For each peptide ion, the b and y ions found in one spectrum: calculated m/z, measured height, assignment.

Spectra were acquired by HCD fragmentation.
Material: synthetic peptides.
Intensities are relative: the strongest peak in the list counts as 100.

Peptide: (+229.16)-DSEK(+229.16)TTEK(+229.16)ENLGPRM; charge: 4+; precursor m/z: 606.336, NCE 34
150.058 7% [y1]
345.197 54% [b1]
403.212 11% [y3]
432.229 7% [b2]
459.768 14% [b4^2]
460.234 21% [y4]
510.292 7% [b5^2]
536.313 11% [b8^3]
560.816 14% [b6^2]
561.272 14% [b3]
573.318 57% [y5]
579.328 50% [b9^3]
587.334 25% [y8^2]
617.342 100% [b10^3]
621.357 18% [y12^3]
625.337 32% [b7^2]
651.856 7% [y9^2]
655.037 32% [b11^3]
674.044 82% [b12^3]
687.361 29% [y6]
693.382 54% [y14^3]
702.379 14% [y10^2]
706.395 29% [b13^3]
752.903 11% [y11^2]
982.051 7% [b11^2]

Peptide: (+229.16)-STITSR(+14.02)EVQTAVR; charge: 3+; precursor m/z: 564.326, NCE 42
175.119 100% [y1]
274.187 6% [y2]
317.202 29% [b1]
337.203 2% [y6^2]
345.224 12% [y3]
418.250 100% [b2]
445.269 12% [b6^2]
446.272 24% [y4]
486.783 3% [y8^2]
509.790 8% [b7^2]
530.299 4% [y9^2]
531.334 91% [b3]
559.324 13% [b8^2]
574.331 33% [y5]
580.823 5% [y10^2]
623.354 19% [b9^2]
632.382 46% [b4]
637.365 6% [y11^2]
673.399 19% [y6]
673.878 29% [b10^2]
687.889 7% [y12^2]
709.396 23% [b11^2]
719.414 17% [b5]
758.930 19% [b12^2]
802.442 18% [y7]

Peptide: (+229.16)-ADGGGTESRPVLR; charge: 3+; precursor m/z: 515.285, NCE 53
175.119 100% [y1]
242.666 9% [y4^2]
288.203 14% [y2]
364.232 9% [y6^2]
387.271 16% [y3]
416.234 16% [b2]
473.256 24% [b3]
484.324 64% [y4]
530.277 19% [b4]
530.765 4% [b9^2]
564.810 9% [y11^2]
587.299 23% [b5]
688.346 7% [b6]
817.389 6% [b7]

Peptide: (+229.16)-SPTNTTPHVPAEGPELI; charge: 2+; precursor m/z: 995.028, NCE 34
132.102 1% [y1]
245.186 3% [y2]
317.202 20% [b1]
471.281 13% [y4]
515.303 2% [b3]
528.303 8% [y5]
533.280 61% [b8^2]
582.814 32% [b9^2]
629.346 9% [b4]
630.335 1% [y12^2]
631.341 5% [b10^2]
657.345 4% [y6]
666.859 8% [b11^2]
728.383 2% [y7]
730.393 19% [b5]
731.380 14% [b12^2]
759.891 7% [b13^2]
788.404 2% [y15^2]
808.418 3% [b14^2]
825.435 64% [y8]
831.441 80% [b6]
872.939 22% [b15^2]
924.504 6% [y9]
928.494 2% [b7]
929.481 9% [b16^2]
1061.563 1% [y10]
1065.553 100% [b8]
1158.615 8% [y11]
1164.621 63% [b9]
1261.674 1% [b10]
1332.711 3% [b11]
1461.754 4% [b12]
1518.775 3% [b13]
1672.854 3% [y16]

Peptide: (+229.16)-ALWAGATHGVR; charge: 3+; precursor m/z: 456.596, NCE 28
175.119 26% [y1]
234.638 75% [y4^2]
274.187 5% [y2]
285.161 55% [y5^2]
301.207 12% [b1]
320.680 28% [y6^2]
331.209 71% [y3]
349.191 59% [y7^2]
384.709 29% [y8^2]
414.291 81% [b2]
468.268 100% [y4]
477.749 5% [y9^2]
519.290 13% [b8^2]
547.801 4% [b9^2]
569.315 78% [y5]
597.335 6% [b10^2]
600.371 86% [b3]
640.353 25% [y6]
671.408 38% [b4]
697.374 97% [y7]
728.429 73% [b5]
768.411 33% [y8]
799.466 37% [b6]
900.514 25% [b7]

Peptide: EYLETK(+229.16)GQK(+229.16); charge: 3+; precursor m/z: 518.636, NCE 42
293.113 30% [b2]
376.276 92% [y1]
459.810 55% [y4^2]
504.334 14% [y2]
510.334 100% [y5^2]
561.356 73% [y3]
574.856 79% [y6^2]
631.398 50% [y7^2]

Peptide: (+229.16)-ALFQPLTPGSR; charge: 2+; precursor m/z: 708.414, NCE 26
175.119 19% [y1]
301.207 58% [b1]
414.291 54% [b2]
416.225 45% [y4]
517.273 11% [y5]
561.360 43% [b3]
630.357 4% [y6]
689.418 100% [b4]
727.410 85% [y7]
855.468 29% [y8]
899.555 21% [b6]
1000.603 59% [b7]
1002.537 49% [y9]
1115.621 35% [y10]
1241.709 9% [b10]

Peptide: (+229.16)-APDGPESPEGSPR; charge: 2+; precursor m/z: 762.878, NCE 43
175.119 21% [y1]
272.172 30% [y2]
301.207 96% [b1]
359.204 6% [y3]
398.260 4% [b2]
416.225 59% [y4]
513.287 64% [b3]
545.268 3% [y5]
570.308 21% [b4]
642.321 27% [y6]
667.361 1% [b5]
729.353 41% [y7]
796.404 14% [b6]
858.395 4% [y8]
883.436 12% [b7]
955.448 9% [y9]
1012.469 100% [y10]
1109.531 3% [b9]
1127.496 6% [y11]
1166.553 2% [b10]
1224.549 23% [y12]
1253.585 2% [b11]

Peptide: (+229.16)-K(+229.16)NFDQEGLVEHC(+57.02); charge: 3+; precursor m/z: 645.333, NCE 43
179.048 23% [y1]
294.218 4% [b1^2]
316.107 32% [y2]
351.239 5% [b2^2]
424.773 6% [b3^2]
445.150 2% [y3]
482.287 90% [b4^2]
544.218 1% [y4]
546.316 25% [b5^2]
587.428 5% [b1]
610.837 36% [b6^2]
639.348 100% [b7^2]
695.890 16% [b8^2]
701.471 2% [b2]
745.424 2% [b9^2]
963.566 5% [b4]
1091.625 1% [b5]
1220.668 2% [b6]
1277.689 4% [b7]

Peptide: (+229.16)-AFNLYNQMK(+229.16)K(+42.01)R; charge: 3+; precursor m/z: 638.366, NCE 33
175.119 65% [y1]
301.207 49% [b1]
345.224 8% [y2]
417.265 8% [y4^2]
448.276 26% [b2]
481.294 12% [y5^2]
538.316 15% [y6^2]
562.319 80% [b3]
619.847 23% [y7^2]
675.403 100% [b4]
676.390 54% [y8^2]
702.482 11% [y3]
733.411 24% [y9^2]
784.937 29% [b9^2]
806.945 54% [y10^2]
833.523 12% [y4]
838.466 31% [b5]
869.989 55% [b10^2]
952.509 19% [b6]
961.581 7% [y5]
1075.624 13% [y6]
1080.568 6% [b7]
1238.688 12% [y7]

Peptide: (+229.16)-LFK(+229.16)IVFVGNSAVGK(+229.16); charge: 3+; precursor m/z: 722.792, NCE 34
266.686 1% [y3^2]
343.254 13% [b1]
376.276 13% [y1]
424.294 17% [b3^2]
433.297 69% [y2]
480.836 38% [b4^2]
490.323 5% [b2]
530.370 93% [b5^2]
532.366 44% [y3]
554.322 1% [y9^2]
603.403 38% [y4]
603.904 100% [b6^2]
653.439 77% [b7^2]
681.949 32% [b8^2]
690.435 24% [y5]
738.971 39% [b9^2]
782.487 32% [b10^2]
804.478 15% [y6]
818.005 25% [b11^2]
839.027 3% [y12^2]
847.581 2% [b3]
861.499 42% [y7]
867.540 15% [b12^2]
896.050 3% [b13^2]
912.561 9% [y13^2]
960.568 12% [y8]
1059.733 4% [b5]
1107.636 13% [y9]
1305.870 2% [b7]

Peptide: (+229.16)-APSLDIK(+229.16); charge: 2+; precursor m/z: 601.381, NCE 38
301.207 100% [b1]
376.276 44% [y1]
398.260 3% [b2]
451.281 8% [y6^2]
485.292 6% [b3]
489.360 77% [y2]
598.376 6% [b4]
604.387 22% [y3]
713.403 48% [b5]
717.471 7% [y4]
804.503 9% [y5]
826.487 7% [b6]
901.556 65% [y6]

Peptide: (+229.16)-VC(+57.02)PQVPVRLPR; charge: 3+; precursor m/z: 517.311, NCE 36
175.119 18% [y1]
271.182 1% [y4^2]
272.172 9% [y2]
329.239 19% [b1]
369.243 14% [y6^2]
385.256 7% [y3]
418.777 3% [y7^2]
489.269 100% [b2]
531.333 22% [y9^2]
541.357 1% [y4]
583.339 10% [b8^2]
586.322 3% [b3]
611.348 40% [y10^2]
639.881 2% [b9^2]
688.408 11% [b10^2]
714.381 59% [b4]
737.478 25% [y6]
813.449 16% [b5]
836.547 3% [y7]
1009.570 2% [b7]
1061.658 7% [y9]
1221.688 2% [y10]

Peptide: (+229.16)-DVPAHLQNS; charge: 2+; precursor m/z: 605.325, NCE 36
106.050 1% [y1]
220.093 2% [y2]
345.197 9% [b1]
348.151 2% [y3]
375.211 62% [b5^2]
431.753 11% [b6^2]
444.266 19% [b2]
495.782 11% [b7^2]
541.318 6% [b3]
552.804 2% [b8^2]
598.294 2% [y5]
612.355 100% [b4]
749.414 29% [b5]
766.384 1% [y7]
862.498 5% [b6]